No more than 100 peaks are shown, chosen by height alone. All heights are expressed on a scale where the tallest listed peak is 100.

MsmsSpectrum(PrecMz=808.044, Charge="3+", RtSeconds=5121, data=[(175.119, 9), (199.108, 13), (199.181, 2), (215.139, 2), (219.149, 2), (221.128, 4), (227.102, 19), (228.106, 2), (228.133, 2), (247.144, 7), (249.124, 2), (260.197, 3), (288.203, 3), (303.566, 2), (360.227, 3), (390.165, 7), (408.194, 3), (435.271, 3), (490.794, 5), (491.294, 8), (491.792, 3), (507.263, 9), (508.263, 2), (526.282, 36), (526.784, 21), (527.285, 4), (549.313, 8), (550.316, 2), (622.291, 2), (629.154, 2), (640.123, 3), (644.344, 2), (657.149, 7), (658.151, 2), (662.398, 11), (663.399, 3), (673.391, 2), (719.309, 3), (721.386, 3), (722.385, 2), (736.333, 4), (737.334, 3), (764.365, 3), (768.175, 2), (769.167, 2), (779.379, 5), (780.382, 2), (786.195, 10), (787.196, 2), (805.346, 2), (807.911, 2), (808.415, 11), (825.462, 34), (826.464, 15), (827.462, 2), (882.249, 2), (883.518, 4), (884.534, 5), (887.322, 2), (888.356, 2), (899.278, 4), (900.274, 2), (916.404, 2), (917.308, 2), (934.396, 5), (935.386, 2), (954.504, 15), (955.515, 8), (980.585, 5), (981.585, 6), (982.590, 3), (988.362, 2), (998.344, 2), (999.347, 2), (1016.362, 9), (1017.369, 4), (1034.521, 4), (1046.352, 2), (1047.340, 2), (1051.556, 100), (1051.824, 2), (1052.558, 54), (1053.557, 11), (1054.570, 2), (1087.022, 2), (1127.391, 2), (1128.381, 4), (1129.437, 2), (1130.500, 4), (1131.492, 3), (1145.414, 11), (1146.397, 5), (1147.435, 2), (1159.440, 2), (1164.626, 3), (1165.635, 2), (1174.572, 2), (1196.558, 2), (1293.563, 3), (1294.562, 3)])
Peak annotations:
| m/z | ion |
|---|---|
| 175.119 | y1 |
| 199.108 | internal PE-CO |
| 219.149 | a2 |
| 227.102 | internal PE |
| 228.106 | internal PE isotope |
| 228.133 | internal LN |
| 247.144 | b2 |
| 288.203 | y2 |
| 360.227 | b3 |
| 390.165 | internal PEY |
| 408.194 | internal FIM(+15.99) |
| 435.271 | y3 |
| 507.263 | b4 |
| 508.263 | b4 isotope |
| 526.282 | y8++ |
| 526.784 | y8++ isotope |
| 527.285 | y8++ 2nd isotope |
| 549.313 | y4 |
| 550.316 | y4 isotope |
| 622.291 | b5 |
| 662.398 | y5 |
| 663.399 | y5 isotope |
| 719.309 | b6-NH3 |
| 736.333 | b6 |
| 737.334 | b6 isotope |
| 764.365 | internal PEYLNF |
| 825.462 | y6 |
| 826.464 | y6 isotope |
| 827.462 | y6 2nd isotope |
| 887.322 | b7 |
| 954.504 | y7 |
| 955.515 | y7 isotope |
| 999.347 | b8-NH3 |
| 1016.362 | b8 |
| 1017.369 | b8 isotope |
| 1034.521 | y8-NH3 |
| 1051.556 | y8 |
| 1052.558 | y8 isotope |
| 1053.557 | y8 2nd isotope |
| 1128.381 | b9-NH3 |
| 1145.414 | b9 |
Hits:
- VFIM(+15.99)DNC(+47.98)EELIPEYLNFIR 90%
Elemental formula: C108H164N24O35S2
Theoretical neutral mass: 2421.1232 Da
Bond coverage: 16 of 18
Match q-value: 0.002
Protein: Heat shock protein HSP 90-alpha (HSP90AA1, Q76LV2)
Protein positions: 369-387
Measured neutral mass: 2421.110 Da
Order taken from the database: V1-F2

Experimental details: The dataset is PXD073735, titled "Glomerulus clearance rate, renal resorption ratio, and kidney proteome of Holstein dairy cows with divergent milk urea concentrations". The specimen is from Bos taurus. Experimental condition: strain: German Holstein; material: kidney cortex and medulla; medium: total mixed ration, 15% crude protein. The digesting enzyme was trypsin. Run on Q Exactive HF.